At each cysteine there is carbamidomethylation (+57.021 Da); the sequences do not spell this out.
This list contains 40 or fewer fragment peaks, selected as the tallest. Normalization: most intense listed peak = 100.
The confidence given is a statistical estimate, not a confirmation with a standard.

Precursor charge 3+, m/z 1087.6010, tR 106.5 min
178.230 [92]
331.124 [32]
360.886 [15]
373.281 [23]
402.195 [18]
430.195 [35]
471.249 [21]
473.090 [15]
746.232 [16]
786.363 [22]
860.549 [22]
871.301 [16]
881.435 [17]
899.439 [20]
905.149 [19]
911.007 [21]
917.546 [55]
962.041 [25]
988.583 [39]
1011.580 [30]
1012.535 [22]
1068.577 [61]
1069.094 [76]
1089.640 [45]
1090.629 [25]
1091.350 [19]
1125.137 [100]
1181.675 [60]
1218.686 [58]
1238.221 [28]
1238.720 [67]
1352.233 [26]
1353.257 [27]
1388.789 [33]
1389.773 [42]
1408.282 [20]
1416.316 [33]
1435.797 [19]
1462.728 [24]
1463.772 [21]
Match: SENVQDLLLLDVTPLSLGIETAGGVMTVLIK, carrying a sodium ion in place of a proton (+21.982 Da) at an undetermined site, 40%
Assigned peaks: 331.124 [b3]; 373.281 [y3]; 430.195 [b4]; 786.363 [b7]; 881.435 [b8-H2O]; 899.439 [b8]; 917.546 [y9]; 988.583 [y10]; 1012.535 [b9]; 1068.577 [y21++]; 1089.640 [y11]; 1125.137 [y22++]; 1181.675 [y23++]; 1218.686 [y12]; 1238.221 [y24++]; 1238.720 [y24++ isotope]; 1388.789 [y14]; 1416.316 [y27++]; 1462.728 [b13]

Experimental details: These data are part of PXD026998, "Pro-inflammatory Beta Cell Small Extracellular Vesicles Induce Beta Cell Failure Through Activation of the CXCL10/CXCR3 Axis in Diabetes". Species: Mus musculus. The sample: strain: MIN6; material: small extracellular vesicles from beta cells; treatment: pro-inflammatory cytokines. Cleaved with trypsin. Note that the data were acquired on Orbitrap Fusion Lumos with HCD fragmentation.